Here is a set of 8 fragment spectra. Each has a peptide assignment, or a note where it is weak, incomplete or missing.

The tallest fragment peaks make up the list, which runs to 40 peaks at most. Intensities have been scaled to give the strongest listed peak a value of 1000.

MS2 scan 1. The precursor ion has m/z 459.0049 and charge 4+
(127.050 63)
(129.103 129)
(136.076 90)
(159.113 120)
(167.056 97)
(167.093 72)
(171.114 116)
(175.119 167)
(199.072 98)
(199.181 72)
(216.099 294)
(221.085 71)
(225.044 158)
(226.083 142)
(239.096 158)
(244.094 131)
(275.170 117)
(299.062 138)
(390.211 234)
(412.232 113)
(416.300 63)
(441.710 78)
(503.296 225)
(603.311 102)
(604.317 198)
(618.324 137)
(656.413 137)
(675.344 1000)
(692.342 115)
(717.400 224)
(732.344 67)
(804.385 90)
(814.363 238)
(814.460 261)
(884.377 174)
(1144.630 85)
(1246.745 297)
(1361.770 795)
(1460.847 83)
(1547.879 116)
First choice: LGDSVDGQRPLAVIH[Carbamidomethyl]AK
Estimated probability: 0.30
Other candidates: something unlisted - 0.70
Fragment matches: 129.103 -> y1-H2O; 171.114 -> b2; 412.232 -> y3; 1246.745 -> y11; 1361.770 -> y12; 1460.847 -> y13; 1547.879 -> y14

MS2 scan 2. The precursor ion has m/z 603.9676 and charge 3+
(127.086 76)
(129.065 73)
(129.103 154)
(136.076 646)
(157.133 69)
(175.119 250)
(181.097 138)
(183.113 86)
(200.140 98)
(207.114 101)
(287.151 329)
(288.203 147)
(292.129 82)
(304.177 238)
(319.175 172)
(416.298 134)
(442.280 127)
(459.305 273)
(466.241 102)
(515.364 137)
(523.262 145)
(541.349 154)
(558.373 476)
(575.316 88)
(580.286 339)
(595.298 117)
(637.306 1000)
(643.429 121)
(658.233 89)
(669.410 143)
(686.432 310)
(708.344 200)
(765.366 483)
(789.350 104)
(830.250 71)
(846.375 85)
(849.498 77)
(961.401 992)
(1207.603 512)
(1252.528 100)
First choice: FRPGTDDGDYQVK[Carbamyl]LR
Estimated probability: 0.90
Fragment matches: 136.076 -> imm Y; 175.119 -> y1; 287.151 -> b2-NH3; 288.203 -> y2; 292.129 -> internal-YQ; 304.177 -> b2; 442.280 -> y3-NH3; 459.305 -> y3; 541.349 -> y4-NH3; 558.373 -> y4; 669.410 -> y5-NH3; 686.432 -> y5; 789.350 -> b7; 846.375 -> b8; 849.498 -> y6; 961.401 -> b9; 1252.528 -> b11

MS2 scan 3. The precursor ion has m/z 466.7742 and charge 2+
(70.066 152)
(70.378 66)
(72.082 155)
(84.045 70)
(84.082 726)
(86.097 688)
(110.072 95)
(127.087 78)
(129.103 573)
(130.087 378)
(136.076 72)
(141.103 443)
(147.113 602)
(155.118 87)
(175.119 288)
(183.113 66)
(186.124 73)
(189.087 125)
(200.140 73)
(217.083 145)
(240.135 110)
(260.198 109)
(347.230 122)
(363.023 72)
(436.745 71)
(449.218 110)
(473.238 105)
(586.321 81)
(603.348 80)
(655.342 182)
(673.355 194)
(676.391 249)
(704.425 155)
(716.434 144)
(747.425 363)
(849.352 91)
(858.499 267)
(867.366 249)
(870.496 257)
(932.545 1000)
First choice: [Carbamidomethyl]-KASEISIK
Estimated probability: 0.40
Other candidates: K[Carbamidomethyl]ASEISIK - 0.35; something unlisted - 0.25
These differ only in where the modification sits.
Fragment matches for the leading candidate: 84.045 -> imm E-H2O; 84.082 -> imm K-NH3; 86.097 -> imm L/I; 129.103 -> y1-H2O; 130.087 -> y1-NH3; 147.113 -> y1; 186.124 -> b1; 240.135 -> b2-NH3; 260.198 -> y2; 347.230 -> y3; 473.238 -> b4; 586.321 -> b5; 655.342 -> b6-H2O; 673.355 -> b6; 676.391 -> y6; 747.425 -> y7; 932.545 -> precursor

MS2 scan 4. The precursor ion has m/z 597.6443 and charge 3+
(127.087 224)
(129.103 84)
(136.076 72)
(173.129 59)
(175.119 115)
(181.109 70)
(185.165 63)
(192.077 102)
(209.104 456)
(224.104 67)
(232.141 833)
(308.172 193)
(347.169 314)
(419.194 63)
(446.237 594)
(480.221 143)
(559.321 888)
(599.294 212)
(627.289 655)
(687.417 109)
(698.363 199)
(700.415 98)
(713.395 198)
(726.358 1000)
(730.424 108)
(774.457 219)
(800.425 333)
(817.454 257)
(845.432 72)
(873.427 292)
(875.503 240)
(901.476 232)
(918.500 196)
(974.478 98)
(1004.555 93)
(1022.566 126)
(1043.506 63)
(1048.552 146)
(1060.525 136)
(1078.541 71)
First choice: AHVGDFVFTSK[Carbamyl]LVDGR
Estimated probability: 0.90
Fragment matches: 175.119 -> y1; 181.109 -> a2; 209.104 -> b2; 232.141 -> y2; 308.172 -> b3; 347.169 -> y3; 419.194 -> internal-VGDF; 446.237 -> y4; 480.221 -> b5; 559.321 -> y5; 599.294 -> a6; 627.289 -> b6; 698.363 -> a7; 713.395 -> y6-NH3; 726.358 -> b7; 730.424 -> y6; 800.425 -> y7-NH3; 817.454 -> y7; 845.432 -> a8; 873.427 -> b8; 901.476 -> y8-NH3; 918.500 -> y8; 974.478 -> b9; 1043.506 -> b10-H2O; 1048.552 -> y9-NH3

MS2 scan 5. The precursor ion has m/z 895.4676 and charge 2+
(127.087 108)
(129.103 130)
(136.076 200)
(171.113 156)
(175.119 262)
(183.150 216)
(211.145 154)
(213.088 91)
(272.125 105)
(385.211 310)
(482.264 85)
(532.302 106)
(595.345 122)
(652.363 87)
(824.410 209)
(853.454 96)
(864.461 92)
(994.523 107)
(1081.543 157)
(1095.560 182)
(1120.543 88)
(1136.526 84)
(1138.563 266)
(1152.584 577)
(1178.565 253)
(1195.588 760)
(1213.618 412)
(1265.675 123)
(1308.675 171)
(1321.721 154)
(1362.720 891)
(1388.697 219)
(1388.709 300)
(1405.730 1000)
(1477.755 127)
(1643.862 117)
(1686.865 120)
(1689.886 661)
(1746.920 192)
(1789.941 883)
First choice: LGVDPLGGSGIEYWK[Carbamyl]R
Estimated probability: 0.90
Fragment matches: 136.076 -> imm Y; 171.113 -> b2; 175.119 -> y1; 183.150 -> internal-PL-CO; 211.145 -> internal-PL; 213.088 -> internal-DP; 272.125 -> internal-GVD; 385.211 -> b4; 482.264 -> b5; 532.302 -> y3; 595.345 -> b6; 652.363 -> b7; 824.410 -> y5; 853.454 -> b10; 994.523 -> y7; 1081.543 -> y8; 1095.560 -> b12; 1120.543 -> y9-H2O; 1138.563 -> y9; 1178.565 -> y10-NH3; 1195.588 -> y10; 1308.675 -> y11; 1388.697 -> y12-NH3; 1405.730 -> y12; 1789.941 -> precursor

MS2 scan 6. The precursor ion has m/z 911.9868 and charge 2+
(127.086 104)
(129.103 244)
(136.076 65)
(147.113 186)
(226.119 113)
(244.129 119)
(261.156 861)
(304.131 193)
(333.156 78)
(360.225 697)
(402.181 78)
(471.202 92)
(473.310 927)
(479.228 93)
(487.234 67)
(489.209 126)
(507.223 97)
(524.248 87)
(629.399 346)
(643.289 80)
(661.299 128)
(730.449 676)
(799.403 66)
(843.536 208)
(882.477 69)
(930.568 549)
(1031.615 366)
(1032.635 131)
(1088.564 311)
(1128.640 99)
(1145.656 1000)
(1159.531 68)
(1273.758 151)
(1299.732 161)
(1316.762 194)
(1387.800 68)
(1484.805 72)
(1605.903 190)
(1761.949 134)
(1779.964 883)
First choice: SSFGGAK[Carbamyl]NTSITGVIVNK
Estimated probability: 0.90
Fragment matches: 129.103 -> y1-H2O; 147.113 -> y1; 244.129 -> y2-NH3; 261.156 -> y2; 304.131 -> b3-H2O; 333.156 -> internal-FGGA; 360.225 -> y3; 473.310 -> y4; 479.228 -> a6; 489.209 -> b6-H2O; 507.223 -> b6; 629.399 -> y6; 661.299 -> b7-NH3; 730.449 -> y7; 843.536 -> y8; 930.568 -> y9; 1031.615 -> y10; 1032.635 -> y10 M+1; 1128.640 -> y11-NH3; 1145.656 -> y11; 1299.732 -> y12-NH3; 1316.762 -> y12; 1387.800 -> y13; 1484.805 -> y15-NH3

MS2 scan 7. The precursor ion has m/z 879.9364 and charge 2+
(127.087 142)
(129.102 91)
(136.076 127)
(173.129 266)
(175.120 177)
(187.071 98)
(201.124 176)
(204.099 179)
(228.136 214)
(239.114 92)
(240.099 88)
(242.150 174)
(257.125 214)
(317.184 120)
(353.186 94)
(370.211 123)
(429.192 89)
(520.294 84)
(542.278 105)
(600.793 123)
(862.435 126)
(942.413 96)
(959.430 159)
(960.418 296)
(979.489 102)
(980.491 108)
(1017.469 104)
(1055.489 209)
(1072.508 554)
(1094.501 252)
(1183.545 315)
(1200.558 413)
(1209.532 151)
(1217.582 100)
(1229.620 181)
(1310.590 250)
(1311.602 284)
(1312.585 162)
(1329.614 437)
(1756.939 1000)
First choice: QYHLSSNEIQQ[Deamidated]IINA
Estimated probability: 0.90
Fragment matches: 136.076 -> imm Y; 173.129 -> internal-LS-CO; 187.071 -> y2-NH3; 201.124 -> internal-LS; 204.099 -> y2; 228.136 -> internal-IN; 242.150 -> internal-IQ; 317.184 -> y3; 429.192 -> b3; 542.278 -> b4; 600.793 -> b10 2+; 942.413 -> b8-NH3; 959.430 -> b8; 1055.489 -> b9-NH3; 1072.508 -> b9; 1183.545 -> b10-NH3; 1200.558 -> b10; 1217.582 -> y11; 1311.602 -> b11-H2O; 1312.585 -> b11-NH3; 1329.614 -> b11

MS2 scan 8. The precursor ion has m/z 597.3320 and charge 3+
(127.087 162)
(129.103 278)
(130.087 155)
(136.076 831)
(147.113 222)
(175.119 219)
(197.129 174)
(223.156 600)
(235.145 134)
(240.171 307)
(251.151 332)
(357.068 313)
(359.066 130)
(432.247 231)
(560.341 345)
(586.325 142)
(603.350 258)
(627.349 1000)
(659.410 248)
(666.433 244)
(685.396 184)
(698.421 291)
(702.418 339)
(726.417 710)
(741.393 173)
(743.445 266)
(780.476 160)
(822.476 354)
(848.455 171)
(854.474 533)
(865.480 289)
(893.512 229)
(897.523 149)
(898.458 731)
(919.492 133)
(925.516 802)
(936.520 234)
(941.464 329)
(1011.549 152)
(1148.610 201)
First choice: ILREDVQAYVK[Carbamyl]DAVK
Estimated probability: 0.90
Fragment matches: 129.103 -> y1-H2O; 130.087 -> y1-NH3; 136.076 -> imm Y; 147.113 -> y1; 432.247 -> y4; 586.325 -> y5-NH3; 603.350 -> y5; 627.349 -> b5; 685.396 -> y6-NH3; 698.421 -> a6; 702.418 -> y6; 726.417 -> b6; 848.455 -> y7-NH3; 854.474 -> b7; 865.480 -> y7; 897.523 -> a8; 919.492 -> y8-NH3; 925.516 -> b8; 936.520 -> y8

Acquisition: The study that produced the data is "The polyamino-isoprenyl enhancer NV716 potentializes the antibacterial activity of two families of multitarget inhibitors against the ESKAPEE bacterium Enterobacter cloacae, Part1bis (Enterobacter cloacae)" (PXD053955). The sample originates from Enterobacter cloacae. The proteins were cleaved with trypsin. Instrument = Q Exactive Plus. The software merged each recognised isotope cluster into one peak at charge 1.